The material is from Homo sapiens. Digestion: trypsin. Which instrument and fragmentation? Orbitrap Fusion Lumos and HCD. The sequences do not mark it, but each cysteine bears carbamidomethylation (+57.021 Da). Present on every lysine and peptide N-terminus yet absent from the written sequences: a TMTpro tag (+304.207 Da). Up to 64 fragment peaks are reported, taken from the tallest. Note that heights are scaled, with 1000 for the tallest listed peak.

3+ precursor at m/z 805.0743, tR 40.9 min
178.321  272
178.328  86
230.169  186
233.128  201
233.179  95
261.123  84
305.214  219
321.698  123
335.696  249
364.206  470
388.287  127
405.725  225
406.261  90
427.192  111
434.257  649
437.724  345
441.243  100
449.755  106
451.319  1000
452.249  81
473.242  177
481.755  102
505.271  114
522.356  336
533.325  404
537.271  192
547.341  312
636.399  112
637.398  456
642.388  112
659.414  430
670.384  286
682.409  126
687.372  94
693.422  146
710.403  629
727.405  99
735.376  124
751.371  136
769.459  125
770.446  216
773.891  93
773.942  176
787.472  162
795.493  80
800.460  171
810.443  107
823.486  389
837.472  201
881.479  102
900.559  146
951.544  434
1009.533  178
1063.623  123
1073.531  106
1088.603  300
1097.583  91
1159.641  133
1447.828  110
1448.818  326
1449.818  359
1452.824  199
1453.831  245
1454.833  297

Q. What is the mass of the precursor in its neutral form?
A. Subtract 1.00728 from the m/z and multiply the result by 3: 2412.201 Da.

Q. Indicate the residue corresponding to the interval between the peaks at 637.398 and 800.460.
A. Here the gap is 163.062, a match for tyrosine (Y) with its residue mass of 163.063.

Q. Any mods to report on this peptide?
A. Yes, the peptide carries oxidation on M5.

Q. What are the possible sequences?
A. EVHGM(+15.99)AQPSQNNYWK (99%)

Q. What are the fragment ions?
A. 305.214 whole tag, 335.696 b3^2, 364.206 b4^2, 406.261 a1, 427.192 internal PSQN, 434.257 b1, 437.724 b5^2, 451.319 y1, 473.242 b6^2, 533.325 b2, 537.271 b7^2, 637.398 y2, 642.388 a3, 670.384 b3, 727.405 b4, 800.460 y3, 810.443 b5-64, 881.479 b6-64, 1009.533 b7-64, 1073.531 b7
Likely co-fragmented peptide: M(+15.99)GGGGAMNM(+15.99)GDPYGSGGQK, 3+, precursor 804.71. Ions: 636.399 y3, 693.422 y4, 751.371 b6, 837.472 y6, 1097.583 y8